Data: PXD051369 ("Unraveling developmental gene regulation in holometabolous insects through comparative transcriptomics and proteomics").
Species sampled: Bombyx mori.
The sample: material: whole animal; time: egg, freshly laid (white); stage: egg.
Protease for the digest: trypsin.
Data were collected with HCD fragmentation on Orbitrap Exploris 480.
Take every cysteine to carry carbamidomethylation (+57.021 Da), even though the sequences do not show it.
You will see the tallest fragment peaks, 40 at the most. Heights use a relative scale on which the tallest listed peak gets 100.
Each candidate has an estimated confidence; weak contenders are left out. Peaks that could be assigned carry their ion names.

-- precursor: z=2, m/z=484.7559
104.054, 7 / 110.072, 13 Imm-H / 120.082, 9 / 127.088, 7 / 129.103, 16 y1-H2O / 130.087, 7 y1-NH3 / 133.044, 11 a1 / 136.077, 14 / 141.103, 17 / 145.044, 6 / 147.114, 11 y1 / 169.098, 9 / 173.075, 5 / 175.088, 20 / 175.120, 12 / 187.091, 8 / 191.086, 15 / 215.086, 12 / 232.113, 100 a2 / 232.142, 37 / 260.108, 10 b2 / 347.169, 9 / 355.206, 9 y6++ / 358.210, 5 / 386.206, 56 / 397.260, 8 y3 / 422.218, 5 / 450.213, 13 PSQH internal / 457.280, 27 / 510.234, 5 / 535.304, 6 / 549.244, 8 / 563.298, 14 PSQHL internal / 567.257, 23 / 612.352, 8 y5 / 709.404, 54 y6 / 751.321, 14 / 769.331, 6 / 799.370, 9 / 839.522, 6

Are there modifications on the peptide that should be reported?
No modification to report.

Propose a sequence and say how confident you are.
1) CVPSQHLK: 0.95

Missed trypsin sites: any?
It has none.